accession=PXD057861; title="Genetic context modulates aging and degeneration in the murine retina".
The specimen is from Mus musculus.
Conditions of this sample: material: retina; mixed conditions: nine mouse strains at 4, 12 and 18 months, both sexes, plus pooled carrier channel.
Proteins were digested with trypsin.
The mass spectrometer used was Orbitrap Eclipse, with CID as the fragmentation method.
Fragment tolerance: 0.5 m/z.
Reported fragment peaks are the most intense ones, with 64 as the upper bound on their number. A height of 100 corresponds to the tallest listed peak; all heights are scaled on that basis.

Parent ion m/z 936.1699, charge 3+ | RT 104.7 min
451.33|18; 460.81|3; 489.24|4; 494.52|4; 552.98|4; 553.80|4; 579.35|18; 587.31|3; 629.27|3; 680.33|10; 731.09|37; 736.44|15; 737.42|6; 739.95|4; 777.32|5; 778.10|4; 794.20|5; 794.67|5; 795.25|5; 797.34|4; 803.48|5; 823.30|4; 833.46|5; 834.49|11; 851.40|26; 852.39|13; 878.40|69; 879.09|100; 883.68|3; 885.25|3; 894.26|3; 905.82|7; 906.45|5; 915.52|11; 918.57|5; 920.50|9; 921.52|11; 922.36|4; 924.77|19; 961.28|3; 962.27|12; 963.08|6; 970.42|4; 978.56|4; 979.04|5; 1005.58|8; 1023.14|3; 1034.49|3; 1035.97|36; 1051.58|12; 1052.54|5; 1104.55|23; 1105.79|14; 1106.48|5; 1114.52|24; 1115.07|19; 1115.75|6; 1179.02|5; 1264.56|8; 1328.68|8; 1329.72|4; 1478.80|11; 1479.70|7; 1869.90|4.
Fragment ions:
y1 +K(+304.21) 451.33
y2 +Q 579.35
y3 +T 680.33
y5 +GN 851.40
y7 +IS 1051.58
y9 +NY 1328.68
b5 803.48
b7 +SD 1005.58
b8 +V 1104.55
b9 +C(+57.02) 1264.56
b11 +TI 1478.80
b11++ 739.95
b13++ +NY 878.40
b15++ +IS 978.56
b18++ +GNT 1114.52
y4-NH3 777.32
y5-H2O 833.46
y5-NH3 834.49
y6-H2O 920.50
y6-NH3 921.52
y7-NH3 1034.49
b11-H2O++ 731.09
y5 13C 852.39
y6-NH3 13C 922.36
y7 13C 1052.54
y9 13C 1329.72
b11 13C 1479.70
Best hit: (+304.21)-NLASLSDVC(+57.02)TINYISGNTQK(+304.21)
Assignment confidence: 99%
Close rivals: none in contention
Molecular formula: C108[13C]14H202N28[15N]4O40S | Theoretical neutral mass: 2805.4828 Da | Error: +1.8 ppm | Explained intensity: 51% | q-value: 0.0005 | Protein: Tudor domain-containing protein 7 (Tdrd7, Q8K1H1) | Location: 368-387 | Protein's organism: Mus musculus | Measured neutral mass: 2805.488 Da